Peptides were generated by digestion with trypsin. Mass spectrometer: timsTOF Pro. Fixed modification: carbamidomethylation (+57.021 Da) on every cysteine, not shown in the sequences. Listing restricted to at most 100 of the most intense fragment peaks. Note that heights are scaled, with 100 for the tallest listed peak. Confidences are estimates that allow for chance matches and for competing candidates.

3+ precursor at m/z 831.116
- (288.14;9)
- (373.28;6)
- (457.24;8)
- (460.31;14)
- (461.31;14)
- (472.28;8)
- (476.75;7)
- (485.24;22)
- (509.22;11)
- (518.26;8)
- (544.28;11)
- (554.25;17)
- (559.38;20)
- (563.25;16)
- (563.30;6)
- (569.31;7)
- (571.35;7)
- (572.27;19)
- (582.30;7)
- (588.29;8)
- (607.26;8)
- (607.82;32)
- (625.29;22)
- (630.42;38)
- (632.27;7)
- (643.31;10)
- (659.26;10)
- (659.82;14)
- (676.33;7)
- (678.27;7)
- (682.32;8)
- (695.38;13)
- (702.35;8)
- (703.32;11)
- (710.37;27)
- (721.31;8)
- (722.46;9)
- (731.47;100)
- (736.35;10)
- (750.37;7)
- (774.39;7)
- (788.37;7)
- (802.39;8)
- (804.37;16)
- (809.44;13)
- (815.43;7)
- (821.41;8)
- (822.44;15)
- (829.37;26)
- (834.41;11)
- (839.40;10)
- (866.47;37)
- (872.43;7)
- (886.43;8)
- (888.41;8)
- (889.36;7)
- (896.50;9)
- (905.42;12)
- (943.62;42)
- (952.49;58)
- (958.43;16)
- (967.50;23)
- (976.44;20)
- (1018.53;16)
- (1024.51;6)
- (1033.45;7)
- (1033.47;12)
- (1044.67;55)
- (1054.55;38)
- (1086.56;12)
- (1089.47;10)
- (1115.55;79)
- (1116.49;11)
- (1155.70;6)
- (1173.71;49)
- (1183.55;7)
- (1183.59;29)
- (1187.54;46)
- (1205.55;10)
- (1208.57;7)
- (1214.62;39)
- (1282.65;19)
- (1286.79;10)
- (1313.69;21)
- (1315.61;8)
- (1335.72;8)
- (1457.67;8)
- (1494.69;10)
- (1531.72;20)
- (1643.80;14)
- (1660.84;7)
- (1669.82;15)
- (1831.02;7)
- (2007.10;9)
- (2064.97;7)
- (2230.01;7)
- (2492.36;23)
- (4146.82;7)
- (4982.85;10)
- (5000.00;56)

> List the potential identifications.
AVQDASAGDFATAIETLVTAVSLIK
Reliability: secure, 99%
Competing matches: none close

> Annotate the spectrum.
373.28  y3+
457.24  a5+
460.31  y4+
485.24  b5+
554.25  b6-H2O+
559.38  y5+
572.27  b6+
625.29  b7-H2O+
630.42  y6+
643.31  b7+
682.32  b8-H2O+
731.47  y7+
896.50  y17++
943.62  y9+
1033.45  b11+
1044.67  y10+
1116.49  b12-H2O+
1155.70  y11-H2O+
1173.71  y11+
1187.54  b13-H2O+
1205.55  b13+
1286.79  y12+
1531.72  b16-NH3+
1643.80  b17-H2O+
1831.02  y18-H2O+
2007.10  y20+

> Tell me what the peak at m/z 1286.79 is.
The signal at m/z 1286.79 corresponds to y12+, namely the last 12 residues (IETLVTAVSLIK), charge 1+.